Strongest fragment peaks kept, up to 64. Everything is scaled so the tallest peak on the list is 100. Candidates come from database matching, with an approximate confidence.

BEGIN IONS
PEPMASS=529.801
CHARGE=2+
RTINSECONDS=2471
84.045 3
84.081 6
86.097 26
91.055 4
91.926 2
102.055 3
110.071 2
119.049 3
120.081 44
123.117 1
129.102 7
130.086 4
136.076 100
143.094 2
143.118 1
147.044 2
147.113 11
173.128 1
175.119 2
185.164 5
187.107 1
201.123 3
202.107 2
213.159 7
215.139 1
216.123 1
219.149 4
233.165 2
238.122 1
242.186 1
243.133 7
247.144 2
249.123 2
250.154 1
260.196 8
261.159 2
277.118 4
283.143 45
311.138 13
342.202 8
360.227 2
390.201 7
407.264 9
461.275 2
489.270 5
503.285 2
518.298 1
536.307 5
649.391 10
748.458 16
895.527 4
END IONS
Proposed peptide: YFVLEFLK (confidence 99%)
PTMs: none
Chemical formula: C55H79N9O12
Theoretical neutral mass: 1057.5848 Da
Explained intensity: 92%
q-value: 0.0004
Species: Coprothermobacter proteolyticus
Residues the ladder does not order: none
Peak annotations:
147.11  y1
260.20  y2
407.26  y3
536.31  y4
649.39  y5
748.46  y6
895.53  y7
311.14  b2
129.10  y1-18
130.09  y1-17
242.19  y2-18
518.30  y4-18
283.14  a2
185.16  int. VL-28
213.16  int. VL
215.14  int. LE-28
219.15  int. FV-28
233.17  int. FL-28
243.13  int. LE
247.14  int. FV
249.12  int. EF-28
261.16  int. FL
277.12  int. EF
342.20  int. VLE
360.23  int. FVL
390.20  int. LEF
489.27  int. FVLE
503.29  int. LEFL
84.05  immonium E-18
84.08  immonium K-17
86.10  immonium L/I
102.06  immonium E
120.08  immonium F
136.08  immonium Y

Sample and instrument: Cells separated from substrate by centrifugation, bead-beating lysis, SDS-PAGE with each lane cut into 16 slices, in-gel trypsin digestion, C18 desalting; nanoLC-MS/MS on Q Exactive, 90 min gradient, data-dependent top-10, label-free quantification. Sample conditions: organism: SEM1b microbial consortium (Ruminiclostridium thermocellum, Coprothermobacter proteolyticus, Methanothermobacter thermautotrophicus and others); material: cells from culture; medium: spruce cellulose medium; time: 18 h. Enzyme: trypsin. For these measurements the instrument was Q Exactive and fragmentation was done by HCD.